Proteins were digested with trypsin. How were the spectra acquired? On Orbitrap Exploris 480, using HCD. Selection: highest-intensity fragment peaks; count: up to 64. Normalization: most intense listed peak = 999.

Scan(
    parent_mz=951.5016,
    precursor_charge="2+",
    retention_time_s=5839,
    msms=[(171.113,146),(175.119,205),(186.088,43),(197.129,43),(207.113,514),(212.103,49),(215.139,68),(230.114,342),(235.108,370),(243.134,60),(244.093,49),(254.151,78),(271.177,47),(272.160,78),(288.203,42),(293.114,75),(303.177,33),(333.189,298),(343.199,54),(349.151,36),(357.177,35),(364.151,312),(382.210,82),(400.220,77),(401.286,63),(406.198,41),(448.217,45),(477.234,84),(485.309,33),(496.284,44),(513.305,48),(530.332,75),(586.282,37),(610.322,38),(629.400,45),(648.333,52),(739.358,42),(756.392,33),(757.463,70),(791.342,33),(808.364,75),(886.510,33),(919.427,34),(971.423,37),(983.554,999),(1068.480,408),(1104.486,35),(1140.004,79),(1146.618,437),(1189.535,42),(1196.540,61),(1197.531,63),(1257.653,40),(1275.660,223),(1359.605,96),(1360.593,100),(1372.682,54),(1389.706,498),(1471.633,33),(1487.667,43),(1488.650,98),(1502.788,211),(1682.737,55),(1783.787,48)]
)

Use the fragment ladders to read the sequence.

Precursor m/z 951.5016, charge 2+, neutral mass 1900.989 Da.

y series | from C-terminus | start H2O + H+ (19.018):
y1 175.119: +156.101 = R
y2 288.203: +113.084 = L/I
y3 401.286: +113.083 = L/I
y4 530.332: +129.046 = E
y5 629.400: +99.068 = V
y6 757.463: +128.063 = Q
y7 886.510: +129.047 = E
y8 983.554: +97.044 = P
y9 1146.618: +163.064 = Y
y10 1275.660: +129.042 = E
y11 1389.706: +114.046 = N
y12 1502.788: +113.082 = L/I
The whole peptide (MH+) lies 399.21 above the last y ion, matching residues left unassigned

For the b series, read from the N-terminus and start from a proton (1.007):
b2 171.113: +170.106 = a gap consistent with A + V, or G + L/I
b3 272.160: +101.047 = T
b4 400.220: +128.060 = Q
b5 513.305: +113.085 = L/I
b7 756.392: +243.087 = a gap consistent with D + Q, or E + N, or G + W
b ion 1372.682: +616.290 = residues left unassigned

Putting the steps together: <gap 170.106>TQLNEYPEQVELLR. This is not a full sequence. Leu and Ile weigh the same, so both are written L.

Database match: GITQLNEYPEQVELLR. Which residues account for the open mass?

170.106: GI, 170.106 by calculation
Peptide mass: 1900.989 Da (calculated).

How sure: 99%
Fragment assignments: 171.11 [b2], 175.12 [y1], 197.13 [IT-H2O internal], 212.10 [TQ-H2O internal], 215.14 [IT internal], 230.11 [TQ internal], 243.13 [EL internal], 244.09 [NE internal], 254.15 [b3-H2O], 271.18 [y2-NH3], 272.16 [b3], 288.20 [y2], 293.11 [EY internal], 343.20 [ITQ internal], 357.18 [LNE internal], 382.21 [b4-H2O], 400.22 [b4], 401.29 [y3], 485.31 [a5], 513.31 [b5], 530.33 [y4], 610.32 [b6-NH3], 629.40 [y5], 739.36 [b7-NH3], 756.39 [b7], 757.46 [y6], 886.51 [y7], 983.55 [y8], 1146.62 [y9], 1257.65 [y10-H2O], 1275.66 [y10], 1372.68 [b12], 1389.71 [y11], 1502.79 [y12]
Likely also present: AYELVANYFTGHQYQPYC(cam)SIDGTR, 3+, precursor 951.77. Ions: 235.11 [b2], 333.19 [y3], 364.15 [b3], 448.22 [y4], 477.23 [b4], 648.33 [y6], 808.36 [y7], 971.42 [y8], 1068.48 [y9], 1196.54 [y10], 1359.61 [y11], 1487.67 [y12]